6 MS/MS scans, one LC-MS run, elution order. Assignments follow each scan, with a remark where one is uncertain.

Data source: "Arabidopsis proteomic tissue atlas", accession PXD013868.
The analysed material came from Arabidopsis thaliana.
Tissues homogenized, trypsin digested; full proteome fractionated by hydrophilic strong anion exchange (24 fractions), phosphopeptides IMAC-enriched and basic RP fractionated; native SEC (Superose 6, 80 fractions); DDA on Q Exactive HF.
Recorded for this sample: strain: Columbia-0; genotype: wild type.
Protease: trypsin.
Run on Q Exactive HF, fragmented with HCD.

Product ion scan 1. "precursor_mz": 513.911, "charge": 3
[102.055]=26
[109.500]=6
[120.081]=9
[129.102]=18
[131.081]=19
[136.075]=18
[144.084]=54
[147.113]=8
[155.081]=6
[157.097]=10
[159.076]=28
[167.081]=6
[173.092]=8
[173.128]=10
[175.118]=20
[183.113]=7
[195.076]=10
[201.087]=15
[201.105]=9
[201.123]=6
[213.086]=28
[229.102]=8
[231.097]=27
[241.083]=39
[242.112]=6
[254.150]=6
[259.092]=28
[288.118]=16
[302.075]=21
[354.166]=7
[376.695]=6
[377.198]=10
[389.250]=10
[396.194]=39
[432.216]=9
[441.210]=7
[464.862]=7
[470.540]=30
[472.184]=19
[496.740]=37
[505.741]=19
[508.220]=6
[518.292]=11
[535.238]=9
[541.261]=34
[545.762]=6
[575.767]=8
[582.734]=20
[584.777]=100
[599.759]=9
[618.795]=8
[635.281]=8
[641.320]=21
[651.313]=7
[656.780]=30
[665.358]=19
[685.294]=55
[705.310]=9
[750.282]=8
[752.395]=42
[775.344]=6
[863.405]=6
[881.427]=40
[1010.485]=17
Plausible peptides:
- EELSAEESFENKK	confident
Molecular formula: C65H102N16O27 | Stretches of unproven order: N11-K12
Assigned peaks: 147.11 -> y1+ +K, 389.25 -> y3+ +NK, 518.29 -> y4+ +E, 665.36 -> y5+ +F, 752.40 -> y6+ +S, 376.70 -> y6++, 881.43 -> y7+ +E, 1010.49 -> y8+ +E, 505.74 -> y8++, 541.26 -> y9++ +A, 584.78 -> y10++ +S, 641.32 -> y11++ +L, 259.09 -> b2+ +EE, 129.10 -> y1-H2O+, 432.22 -> y7-H2O++, 496.74 -> y8-H2O++, 575.77 -> y10-H2O++, 241.08 -> b2-H2O+, 354.17 -> b3-H2O+, 102.06 -> a1+, 231.10 -> a2+, 131.08 -> internal-SA-CO, 159.08 -> internal-SA, 173.09 -> internal-AE-CO, 173.13 -> internal-LS-CO, 183.11 -> internal-LS-H2O, 201.09 -> internal-AE, 201.12 -> internal-LS, 288.12 -> internal-SAE, 120.08 -> immonium F

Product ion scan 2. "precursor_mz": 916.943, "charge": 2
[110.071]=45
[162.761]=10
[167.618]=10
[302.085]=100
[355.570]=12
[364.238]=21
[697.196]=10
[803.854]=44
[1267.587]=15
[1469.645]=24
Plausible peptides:
- LLHSDTGDYSQVDLNR	tentative
Assigned peaks: 1267.59 -> y11+, 1469.65 -> y13+ +SD, 803.85 -> y14++ +H, 364.24 -> b3+ +LLH, 110.07 -> immonium H

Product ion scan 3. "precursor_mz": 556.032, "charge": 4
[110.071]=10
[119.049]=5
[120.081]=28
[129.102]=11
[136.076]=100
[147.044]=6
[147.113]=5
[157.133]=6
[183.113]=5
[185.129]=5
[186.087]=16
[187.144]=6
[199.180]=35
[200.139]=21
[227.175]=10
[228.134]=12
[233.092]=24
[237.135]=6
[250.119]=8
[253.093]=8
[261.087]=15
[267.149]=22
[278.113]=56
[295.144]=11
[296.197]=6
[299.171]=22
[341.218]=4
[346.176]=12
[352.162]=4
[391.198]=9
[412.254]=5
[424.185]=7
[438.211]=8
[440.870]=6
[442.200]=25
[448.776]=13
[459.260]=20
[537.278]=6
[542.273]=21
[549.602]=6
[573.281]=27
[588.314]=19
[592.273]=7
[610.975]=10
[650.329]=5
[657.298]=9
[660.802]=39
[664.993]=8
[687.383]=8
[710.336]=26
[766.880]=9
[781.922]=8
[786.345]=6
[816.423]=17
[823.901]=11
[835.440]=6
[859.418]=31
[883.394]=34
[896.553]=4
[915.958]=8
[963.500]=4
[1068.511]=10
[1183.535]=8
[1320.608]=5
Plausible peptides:
- YNLIANIVHDGKPEDGYFR	confident
Molecular formula: C101H149N27O30 | Stretches of unproven order: Y1-N2, G11-K12, G16-R19
Assigned peaks: 542.27 -> y4+, 657.30 -> y5+ +D, 786.35 -> y6+ +E, 883.39 -> y7+ +P, 442.20 -> y7++, 1068.51 -> y9+ +GK, 1183.54 -> y10+ +D, 592.27 -> y10++, 1320.61 -> y11+ +H, 660.80 -> y11++, 440.87 -> y11+++, 710.34 -> y12++ +V, 766.88 -> y13++ +I, 823.90 -> y14++ +N, 549.60 -> y14+++, 859.42 -> y15++ +A, 573.28 -> y15+++, 915.96 -> y16++ +I, 610.98 -> y16+++, 278.11 -> b2+ +YN, 391.20 -> b3+ +L, 963.50 -> y17-H2O++, 261.09 -> b2-NH3+, 250.12 -> a2+, 157.13 -> internal-IA-CO, 185.13 -> internal-IA, 186.09 -> internal-AN, 199.18 -> internal-LI-CO, 200.14 -> internal-NL-CO, 227.18 -> internal-LI, 228.13 -> internal-NL, 237.14 -> internal-VH, 253.09 -> internal-HD, 299.17 -> internal-IAN, 341.22 -> internal-NLI, 352.16 -> internal-VHD, 412.25 -> internal-NLIA, 438.21 -> internal-HDGK, 110.07 -> immonium H, 120.08 -> immonium F, 136.08 -> immonium Y

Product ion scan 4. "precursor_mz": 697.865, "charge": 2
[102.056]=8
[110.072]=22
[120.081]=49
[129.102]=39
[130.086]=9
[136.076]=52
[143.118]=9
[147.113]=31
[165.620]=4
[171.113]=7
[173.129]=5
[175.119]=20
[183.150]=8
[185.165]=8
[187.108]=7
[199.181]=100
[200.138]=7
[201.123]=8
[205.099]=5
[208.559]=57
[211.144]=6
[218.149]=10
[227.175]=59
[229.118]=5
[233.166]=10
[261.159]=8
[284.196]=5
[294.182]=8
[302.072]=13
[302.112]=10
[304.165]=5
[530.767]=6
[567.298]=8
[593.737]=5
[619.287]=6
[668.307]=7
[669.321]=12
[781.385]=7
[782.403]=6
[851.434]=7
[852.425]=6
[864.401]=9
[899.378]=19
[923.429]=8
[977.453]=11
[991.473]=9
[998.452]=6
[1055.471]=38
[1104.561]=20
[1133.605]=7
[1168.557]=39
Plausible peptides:
- IILGVDDM(+15.99)DIFK	tentative
- LILGVDDM(+15.99)DIFK	tentative
The sequence fits with Ile and with Leu.
Assigned peaks under the best match: 147.11 -> y1+ +K, 294.18 -> y2+ +F, 669.32 -> y5+ +M(+15.99)DI, 899.38 -> y7+ +DD, 998.45 -> y8+ +V, 1055.47 -> y9+ +G, 1168.56 -> y10+ +L, 227.18 -> b2+ +II, 129.10 -> y1-H2O+, 130.09 -> y1-NH3+, 991.47 -> y9-CH4SO+, 1104.56 -> y10-CH4SO+, 199.18 -> a2+, 143.12 -> internal-LG-CO, 171.11 -> internal-LG, 201.12 -> internal-DI-CO, 229.12 -> internal-DI, 233.17 -> internal-IF-CO, 261.16 -> internal-IF, 284.20 -> internal-ILG, 120.08 -> immonium F

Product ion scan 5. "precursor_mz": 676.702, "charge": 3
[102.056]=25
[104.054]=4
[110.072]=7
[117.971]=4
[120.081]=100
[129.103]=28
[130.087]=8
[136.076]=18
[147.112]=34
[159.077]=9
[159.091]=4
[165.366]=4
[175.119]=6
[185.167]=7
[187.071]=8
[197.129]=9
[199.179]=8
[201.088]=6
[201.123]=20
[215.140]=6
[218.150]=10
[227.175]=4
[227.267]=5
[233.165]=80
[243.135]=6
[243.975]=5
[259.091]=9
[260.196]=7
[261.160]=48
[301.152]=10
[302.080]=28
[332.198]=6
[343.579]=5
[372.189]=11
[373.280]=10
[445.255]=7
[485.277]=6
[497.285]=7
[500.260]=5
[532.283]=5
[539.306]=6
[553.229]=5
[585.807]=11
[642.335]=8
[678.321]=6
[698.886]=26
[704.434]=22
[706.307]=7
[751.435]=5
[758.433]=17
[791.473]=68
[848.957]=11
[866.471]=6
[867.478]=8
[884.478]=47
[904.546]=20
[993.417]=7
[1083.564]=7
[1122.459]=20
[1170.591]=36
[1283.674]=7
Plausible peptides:
- LFASNVLISGMHGLGAEIAK	fairly confident
Molecular formula: C91H150N24O26S | Stretches of unproven order: L1-F2, S4-V6, G10-H12, G13-I18
Assigned peaks: 147.11 -> y1+ +K, 218.15 -> y2+ +A, 758.43 -> y8+, 1083.56 -> y11+ +GMH, 1170.59 -> y12+ +S, 585.81 -> y12++, 1283.67 -> y13+ +I, 642.34 -> y13++, 698.89 -> y14++ +L, 848.96 -> y17++ +SNV, 884.48 -> y18++ +A, 261.16 -> b2+ +LF, 332.20 -> b3+ +A, 129.10 -> y1-H2O+, 130.09 -> y1-NH3+, 201.12 -> y2-NH3+, 233.17 -> a2+, 159.08 -> internal-AS, 199.18 -> internal-LI-CO, 201.09 -> internal-AE, 215.14 -> internal-EI-CO, 227.18 -> internal-LI, 243.14 -> internal-EI, 301.15 -> internal-SNV, 372.19 -> internal-ASNV, 102.06 -> immonium E, 104.05 -> immonium M, 110.07 -> immonium H, 120.08 -> immonium F

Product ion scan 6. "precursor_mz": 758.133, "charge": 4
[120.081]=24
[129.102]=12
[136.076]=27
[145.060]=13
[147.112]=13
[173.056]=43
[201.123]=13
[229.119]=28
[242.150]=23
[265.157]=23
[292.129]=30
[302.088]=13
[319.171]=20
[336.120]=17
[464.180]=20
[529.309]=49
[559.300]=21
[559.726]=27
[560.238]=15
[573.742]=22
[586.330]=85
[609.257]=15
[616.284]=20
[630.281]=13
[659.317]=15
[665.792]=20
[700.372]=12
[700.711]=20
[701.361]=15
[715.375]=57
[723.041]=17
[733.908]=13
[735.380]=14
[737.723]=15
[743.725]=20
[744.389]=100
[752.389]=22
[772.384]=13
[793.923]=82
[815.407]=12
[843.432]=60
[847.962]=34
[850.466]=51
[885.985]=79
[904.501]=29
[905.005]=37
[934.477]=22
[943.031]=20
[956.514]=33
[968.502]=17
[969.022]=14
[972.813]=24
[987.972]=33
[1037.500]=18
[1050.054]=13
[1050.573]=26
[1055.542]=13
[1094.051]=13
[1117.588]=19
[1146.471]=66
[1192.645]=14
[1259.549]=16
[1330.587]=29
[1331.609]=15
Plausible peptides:
- IDMGC(+57.02)HIDGFIALVGHTHVLQEGPLSGR	confident
Molecular formula: C132H209N39O39S2 | Stretches of unproven order: M3-F10, G15-T17, P24-L25, S26-R28
Assigned peaks: 319.17 -> y3+ +SGR, 529.31 -> y5+ +PL, 265.16 -> y5++, 586.33 -> y6+ +G, 715.38 -> y7+ +E, 843.43 -> y8+ +Q, 956.51 -> y9+ +L, 1192.65 -> y11+ +HV, 744.39 -> y14++ +GHT, 793.92 -> y15++ +V, 850.47 -> y16++ +L, 885.99 -> y17++ +A, 934.48 -> y26+++, 972.81 -> y27+++ +D, 229.12 -> b2+ +ID, 1146.47 -> b10+, 573.74 -> b10++, 1259.55 -> b11+ +I, 630.28 -> b11++, 1330.59 -> b12+ +A, 665.79 -> b12++, 987.97 -> b18++, 1037.50 -> b19++ +V, 1094.05 -> b20++ +L, 772.38 -> b21+++ +Q, 815.41 -> b22+++ +E, 735.38 -> y14-H2O++, 201.12 -> a2+, 145.06 -> internal-SG, 173.06 -> internal-DG, 242.15 -> internal-LQ, 120.08 -> immonium F